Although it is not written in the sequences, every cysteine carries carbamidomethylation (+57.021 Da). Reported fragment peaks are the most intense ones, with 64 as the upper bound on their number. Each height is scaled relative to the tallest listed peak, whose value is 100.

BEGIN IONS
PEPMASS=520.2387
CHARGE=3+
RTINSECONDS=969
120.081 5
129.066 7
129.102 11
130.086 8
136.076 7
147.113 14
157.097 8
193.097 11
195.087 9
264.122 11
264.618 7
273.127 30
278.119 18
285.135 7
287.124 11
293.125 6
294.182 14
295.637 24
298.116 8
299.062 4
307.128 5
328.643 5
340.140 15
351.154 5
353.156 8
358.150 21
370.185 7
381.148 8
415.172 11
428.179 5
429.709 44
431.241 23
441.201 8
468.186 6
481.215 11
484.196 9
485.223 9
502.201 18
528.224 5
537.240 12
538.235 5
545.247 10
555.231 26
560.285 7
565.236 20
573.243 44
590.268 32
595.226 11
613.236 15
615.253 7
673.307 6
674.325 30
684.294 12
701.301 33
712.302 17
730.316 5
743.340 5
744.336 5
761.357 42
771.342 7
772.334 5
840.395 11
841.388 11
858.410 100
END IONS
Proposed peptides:
1. GYHGSAQPSNEHFK [high, 99%]
Modifications: none; Formula: C68H95N21O22; Calculated mass: 1557.6961 Da; Precursor mass error: -1.1 ppm; Intensity explained: 72%; Bonds covered: 11 of 13; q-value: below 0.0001
Marked peaks: 147.113 = y1; 294.182 = y2; 431.241 = y3; 560.285 = y4; 674.325 = y5; 761.357 = y6; 858.410 = y7; 429.709 = y7++; 358.150 = b3; 415.172 = b4; 502.201 = b5; 573.243 = b6; 287.124 = b6++; 701.301 = b7; 351.154 = b7++; 129.102 = y1-H2O; 130.086 = y1-NH3; 743.340 = y6-H2O; 744.336 = y6-NH3; 840.395 = y7-H2O; 841.388 = y7-NH3; 485.223 = y8-NH3++; 340.140 = b3-H2O; 484.196 = b5-H2O; 555.231 = b6-H2O; 278.119 = b6-H2O++; 193.097 = a2; 545.247 = a6; 673.307 = a7; 195.087 = internal HG; 285.135 = internal HF; 353.156 = internal HGSA; 428.179 = internal PSNE; 468.186 = internal SNEH; 528.224 = internal NEHF; 565.236 = internal PSNEH; 712.302 = internal PSNEHF; 120.081 = imm. F; 136.076 = imm. Y

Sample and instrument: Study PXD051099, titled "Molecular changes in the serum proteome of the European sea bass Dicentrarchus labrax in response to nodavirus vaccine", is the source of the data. In terms of species, the sample is from Dicentrarchus labrax. Sample conditions: material: blood serum. Enzymatic digestion was performed using trypsin. Mass spectrometer: Orbitrap Exploris 480.